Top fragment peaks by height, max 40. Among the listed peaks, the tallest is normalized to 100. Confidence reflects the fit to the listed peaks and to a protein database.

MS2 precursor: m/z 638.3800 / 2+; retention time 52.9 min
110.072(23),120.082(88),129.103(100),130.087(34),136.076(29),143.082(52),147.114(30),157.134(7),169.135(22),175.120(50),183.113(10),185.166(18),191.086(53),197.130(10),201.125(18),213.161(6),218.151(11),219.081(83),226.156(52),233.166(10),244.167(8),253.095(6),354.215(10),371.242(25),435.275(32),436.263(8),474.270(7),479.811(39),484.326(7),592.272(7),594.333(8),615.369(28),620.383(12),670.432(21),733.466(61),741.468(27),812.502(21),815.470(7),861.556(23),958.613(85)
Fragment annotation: 147.114 y_1; 218.151 y_2; 436.263 y_4; 620.383 y_6; 733.466 y_7; 861.556 y_8; 958.613 y_9; 479.811 y_9(2+); 219.081 b_2; 129.103 y_1-H2O; 130.087 y_1-NH3; 201.125 y_2-NH3; 191.086 a_2; 143.082 internal-AA; 169.135 internal-VP-CO; 197.130 internal-VP; 226.156 internal-PK; 670.432 internal-PKLALF; 120.082 Imm-F
Candidate sequences:
1. SMVPKLALFAAK: 99%
Modified residues: none
Precursor error: +2.6 ppm
Cleavages seen: 8 of 11
Protein's organism: Homo sapiens
Neutral mass: 1274.745 Da

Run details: In terms of species, the sample is from Homo sapiens. Precursor fragmentation: HCD.